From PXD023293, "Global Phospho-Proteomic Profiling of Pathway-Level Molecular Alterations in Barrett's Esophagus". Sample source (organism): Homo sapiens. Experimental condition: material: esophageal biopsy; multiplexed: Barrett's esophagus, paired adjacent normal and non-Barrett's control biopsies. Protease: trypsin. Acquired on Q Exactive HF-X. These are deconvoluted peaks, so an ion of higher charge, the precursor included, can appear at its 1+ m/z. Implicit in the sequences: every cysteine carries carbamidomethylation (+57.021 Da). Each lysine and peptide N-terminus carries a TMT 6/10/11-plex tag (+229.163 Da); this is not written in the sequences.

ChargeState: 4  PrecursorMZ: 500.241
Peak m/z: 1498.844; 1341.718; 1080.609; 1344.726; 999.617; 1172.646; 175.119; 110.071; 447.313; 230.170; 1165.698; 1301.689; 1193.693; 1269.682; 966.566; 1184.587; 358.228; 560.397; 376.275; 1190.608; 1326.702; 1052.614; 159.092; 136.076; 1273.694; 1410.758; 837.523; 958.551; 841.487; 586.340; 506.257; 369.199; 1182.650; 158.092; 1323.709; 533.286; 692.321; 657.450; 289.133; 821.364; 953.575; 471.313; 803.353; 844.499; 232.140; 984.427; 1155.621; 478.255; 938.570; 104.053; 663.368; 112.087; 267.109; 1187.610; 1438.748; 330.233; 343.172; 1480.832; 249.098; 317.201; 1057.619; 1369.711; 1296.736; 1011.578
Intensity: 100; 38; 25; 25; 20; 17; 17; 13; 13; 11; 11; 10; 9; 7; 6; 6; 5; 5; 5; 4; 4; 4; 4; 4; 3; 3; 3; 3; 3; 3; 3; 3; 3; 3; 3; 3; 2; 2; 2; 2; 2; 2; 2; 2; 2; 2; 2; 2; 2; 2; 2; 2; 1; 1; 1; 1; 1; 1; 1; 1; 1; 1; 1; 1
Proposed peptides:
  QIDQNWYEGEHHGR, 0.99
PTMs: only the fixed ones
Matched intensity: 18%
Protein match: Sorbin and SH3 domain-containing protein 1 (SORBS1, Q9BX66)
Protein's organism: Homo sapiens
Measured neutral mass: 1996.935 Da
Fragment ions: 175.119: y1+, 232.140: y2+, 369.199: y3+, 506.257: y4+, 692.321: y6+, 821.364: y7+, 984.427: y8+, 358.228: b1+, 471.313: b2+, 586.340: b3+, 158.092: y1-NH3+, 803.353: y7-H2O+, 330.233: a1+, 110.071: immonium H, 112.087: immonium R-NH3, 136.076: immonium Y, 159.092: immonium W, 230.170: intact tag